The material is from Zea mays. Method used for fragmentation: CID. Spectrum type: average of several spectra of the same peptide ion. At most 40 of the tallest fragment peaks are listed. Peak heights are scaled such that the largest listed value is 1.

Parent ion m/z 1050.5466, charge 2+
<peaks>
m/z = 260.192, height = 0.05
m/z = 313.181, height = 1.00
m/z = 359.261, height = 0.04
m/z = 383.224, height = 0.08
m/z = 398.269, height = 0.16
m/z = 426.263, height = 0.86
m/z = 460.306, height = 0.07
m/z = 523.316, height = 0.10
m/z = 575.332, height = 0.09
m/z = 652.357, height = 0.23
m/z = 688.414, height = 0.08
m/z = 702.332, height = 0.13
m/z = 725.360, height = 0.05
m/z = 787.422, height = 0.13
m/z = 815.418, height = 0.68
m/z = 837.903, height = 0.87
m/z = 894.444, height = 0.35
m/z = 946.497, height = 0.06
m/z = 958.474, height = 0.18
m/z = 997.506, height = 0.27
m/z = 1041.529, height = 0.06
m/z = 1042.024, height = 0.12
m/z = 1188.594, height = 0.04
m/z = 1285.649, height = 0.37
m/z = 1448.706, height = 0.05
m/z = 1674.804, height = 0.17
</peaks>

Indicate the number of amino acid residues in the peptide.
Length: 18 residues.

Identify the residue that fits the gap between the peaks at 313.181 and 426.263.
The spacing of 113.082 matches leucine or isoleucine (L/I), whose residue mass is 113.084.

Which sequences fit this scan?
ALQLPEYPNQEELDTVLK (prob. 0.99)

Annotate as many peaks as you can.
  260.192 y2
  313.181 b3
  359.261 y3
  398.269 a4
  426.263 b4
  460.306 y4
  523.316 b5
  575.332 y5
  652.357 b6
  688.414 y6
  787.422 a7
  815.418 b7
  837.903 y14^2
  894.444 y15^2
  946.497 y8
  958.474 y16^2
  1041.529 parent-18^2
  1042.024 parent-17^2
  1188.594 y10
  1285.649 y11
  1448.706 y12
  1674.804 y14